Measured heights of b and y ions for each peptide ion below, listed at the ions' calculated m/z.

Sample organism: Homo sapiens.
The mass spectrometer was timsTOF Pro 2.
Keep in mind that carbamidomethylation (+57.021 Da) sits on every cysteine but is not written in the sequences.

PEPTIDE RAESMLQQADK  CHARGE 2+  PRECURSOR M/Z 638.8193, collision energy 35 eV
262.140|41 [y2]
333.177|41 [y3]
357.188|52 [b3]
444.220|16 [b4]
461.235|21 [y4]
575.261|91 [b5]
589.294|19 [y5]
688.345|100 [b6]
702.378|20 [y6]
816.403|99 [b7]
833.419|12 [y7]
920.451|9 [y8]
944.462|41 [b8]
1015.499|34 [b9]
1049.493|23 [y9]
1120.530|8 [y10]
1130.526|46 [b10]

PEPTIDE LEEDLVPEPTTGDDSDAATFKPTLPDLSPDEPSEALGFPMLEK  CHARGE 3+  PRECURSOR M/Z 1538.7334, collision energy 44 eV
617.333|33 [y5]
699.356|74 [b6]
796.409|36 [b7]
925.451|100 [b8]
1036.498|58 [y19^2]

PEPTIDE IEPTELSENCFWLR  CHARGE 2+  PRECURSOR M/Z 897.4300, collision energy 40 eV
243.134|66 [b2]
441.234|66 [b4]
474.282|53 [y3]
683.361|29 [b6]
770.393|45 [b7]
781.381|8 [y5]
895.424|8 [y6]
1013.479|14 [b9]
1024.467|100 [y7]
1111.499|49 [y8]
1224.583|31 [y9]
1353.626|8 [y10]

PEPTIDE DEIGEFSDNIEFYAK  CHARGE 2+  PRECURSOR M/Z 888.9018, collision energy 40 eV
218.150|100 [y2]
245.077|69 [b2]
358.161|74 [b3]
381.213|10 [y3]
415.182|11 [b4]
528.282|55 [y4]
544.225|72 [b5]
657.324|74 [y5]
691.293|34 [b6]
770.408|71 [y6]
999.478|59 [y8]
1007.395|24 [b9]
1086.510|98 [y9]
1233.579|29 [y10]
1249.522|22 [b11]
1419.643|57 [y12]
1532.727|10 [y13]

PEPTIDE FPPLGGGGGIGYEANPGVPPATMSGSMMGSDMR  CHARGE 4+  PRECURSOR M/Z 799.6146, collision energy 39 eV
306.159|37 [y2]
421.186|100 [y3]
455.265|45 [b4]
508.218|65 [y4]
512.287|42 [b5]
565.240|16 [y5]
696.280|42 [y6]
729.796|89 [y14^2]
740.373|24 [b9]
778.322|48 [y15^2]
827.321|40 [y7]
853.457|20 [b10]
910.478|59 [b11]
914.353|44 [y8]
971.374|51 [y9]
1058.406|32 [y10]
1073.542|72 [b12]
1202.584|17 [b13]
1273.621|45 [b14]
1361.532|7 [y13]